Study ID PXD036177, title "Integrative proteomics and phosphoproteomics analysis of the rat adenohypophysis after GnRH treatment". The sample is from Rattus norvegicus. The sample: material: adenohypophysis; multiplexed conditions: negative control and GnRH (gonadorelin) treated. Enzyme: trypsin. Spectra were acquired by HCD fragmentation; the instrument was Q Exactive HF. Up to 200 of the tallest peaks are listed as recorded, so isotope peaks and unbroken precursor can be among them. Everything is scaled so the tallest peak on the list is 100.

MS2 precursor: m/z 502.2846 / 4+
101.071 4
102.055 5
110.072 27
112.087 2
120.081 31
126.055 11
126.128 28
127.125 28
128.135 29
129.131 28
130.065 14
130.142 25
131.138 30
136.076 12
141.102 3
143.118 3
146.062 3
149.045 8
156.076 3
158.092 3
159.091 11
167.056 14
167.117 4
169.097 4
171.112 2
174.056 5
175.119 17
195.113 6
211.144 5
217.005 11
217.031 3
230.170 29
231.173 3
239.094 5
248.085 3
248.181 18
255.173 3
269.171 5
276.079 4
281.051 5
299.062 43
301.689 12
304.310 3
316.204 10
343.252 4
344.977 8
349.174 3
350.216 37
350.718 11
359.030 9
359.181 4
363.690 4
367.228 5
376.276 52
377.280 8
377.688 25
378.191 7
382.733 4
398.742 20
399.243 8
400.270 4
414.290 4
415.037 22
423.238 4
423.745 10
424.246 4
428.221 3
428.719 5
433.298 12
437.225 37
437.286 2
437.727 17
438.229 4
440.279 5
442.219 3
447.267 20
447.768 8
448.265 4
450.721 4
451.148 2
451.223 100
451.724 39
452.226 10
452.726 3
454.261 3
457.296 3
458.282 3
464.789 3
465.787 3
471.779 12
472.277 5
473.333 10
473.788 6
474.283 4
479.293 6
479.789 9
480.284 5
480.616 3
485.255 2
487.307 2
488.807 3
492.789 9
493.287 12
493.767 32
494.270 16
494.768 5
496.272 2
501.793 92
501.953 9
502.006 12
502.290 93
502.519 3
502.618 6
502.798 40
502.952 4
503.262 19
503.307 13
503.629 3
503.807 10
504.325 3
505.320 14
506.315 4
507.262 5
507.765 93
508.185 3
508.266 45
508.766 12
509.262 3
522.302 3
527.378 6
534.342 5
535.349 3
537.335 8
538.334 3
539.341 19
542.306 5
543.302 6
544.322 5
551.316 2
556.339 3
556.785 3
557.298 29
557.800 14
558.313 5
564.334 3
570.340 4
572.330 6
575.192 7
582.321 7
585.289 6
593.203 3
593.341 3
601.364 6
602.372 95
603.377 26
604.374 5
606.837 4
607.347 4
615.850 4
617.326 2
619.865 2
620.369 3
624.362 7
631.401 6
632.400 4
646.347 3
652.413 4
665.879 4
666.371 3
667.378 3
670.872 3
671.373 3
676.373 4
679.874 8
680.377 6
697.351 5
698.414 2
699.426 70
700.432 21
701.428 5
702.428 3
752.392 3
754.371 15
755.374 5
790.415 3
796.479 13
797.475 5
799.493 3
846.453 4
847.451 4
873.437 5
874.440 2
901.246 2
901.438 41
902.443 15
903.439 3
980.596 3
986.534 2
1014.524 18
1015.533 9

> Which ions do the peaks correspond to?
{"101.071": "imm Q", "102.055": "imm E", "110.072": "imm H", "120.081": "imm F", "126.128": "reporter", "127.125": "reporter", "128.135": "reporter", "129.131": "reporter", "130.142": "reporter", "131.138": "reporter", "167.117": "internal PP-CO", "195.113": "internal PP", "230.170": "intact tag", "231.173": "intact tag+i", "301.689": "y3^2", "349.174": "b4^2", "350.216": "y4^2", "350.718": "y4^2+i", "367.228": "b1", "376.276": "y1", "377.280": "y1+i", "377.688": "b5^2", "378.191": "b5^2+i", "398.742": "y5^2", "399.243": "y5^2+i", "442.219": "b6-H2O^2", "447.267": "y6^2", "447.768": "y6^2+i", "451.223": "b6^2", "451.724": "b6^2+i", "452.226": "b6^2+2i", "452.726": "b6^2+3i", "454.261": "b2", "487.307": "y2-H2O", "505.320": "y2", "507.765": "b7^2", "508.266": "b7^2+i", "508.766": "b7^2+2i", "557.298": "b8^2", "557.800": "b8^2+i", "582.321": "b3", "602.372": "y3", "603.377": "y3+i", "697.351": "b4", "699.426": "y4", "700.432": "y4+i", "754.371": "b5", "755.374": "b5+i", "796.479": "y5", "873.437": "a6", "874.440": "a6+i", "901.438": "b6", "902.443": "b6+i", "903.439": "b6+2i", "986.534": "a7", "1014.524": "b7", "1015.533": "b7+i"}

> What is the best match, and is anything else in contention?
(tmt)-HSQN(deam)GFIVPPPPEK(tmt), 0.98

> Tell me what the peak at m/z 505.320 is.
m/z 505.320 is due to y2, that is, the last 2 residues (EK), charge 1+.

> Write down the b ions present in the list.
b1, b2, b3, b4, b5, b6, b7 and b8.

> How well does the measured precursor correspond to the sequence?
The m/z should be 502.2832 in theory, so the error is +2.7 ppm.

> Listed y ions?
y1, y2, y3, y4, y5 and y6.